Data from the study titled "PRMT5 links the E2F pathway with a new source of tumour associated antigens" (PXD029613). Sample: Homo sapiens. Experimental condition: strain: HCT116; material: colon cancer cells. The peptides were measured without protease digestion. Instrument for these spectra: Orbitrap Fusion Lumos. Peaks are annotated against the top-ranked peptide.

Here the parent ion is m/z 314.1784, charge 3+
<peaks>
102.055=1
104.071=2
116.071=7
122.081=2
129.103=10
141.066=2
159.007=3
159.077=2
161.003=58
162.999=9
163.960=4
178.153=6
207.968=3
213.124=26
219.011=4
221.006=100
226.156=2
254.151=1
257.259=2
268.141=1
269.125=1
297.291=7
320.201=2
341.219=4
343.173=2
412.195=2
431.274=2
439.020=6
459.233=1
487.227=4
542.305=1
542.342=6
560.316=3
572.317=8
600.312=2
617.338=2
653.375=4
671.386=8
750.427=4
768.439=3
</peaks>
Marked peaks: 102.055 = immonium E | 116.071 = y1 | 159.077 = a2 | 213.124 = y2 | 341.219 = y3 | 343.173 = b3 | 412.195 = b4-H2O | 459.233 = a5 | 487.227 = b5 | 572.317 = a6 | 600.312 = b6
Best match: GERSGLKPP, probability 0.99
PTMs: none; Chemical formula: C40H69N13O13; Calculated monoisotopic mass: 939.5138 Da; Precursor error: -0.4 ppm; Bond coverage: 5 of 8; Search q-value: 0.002; Species: Homo sapiens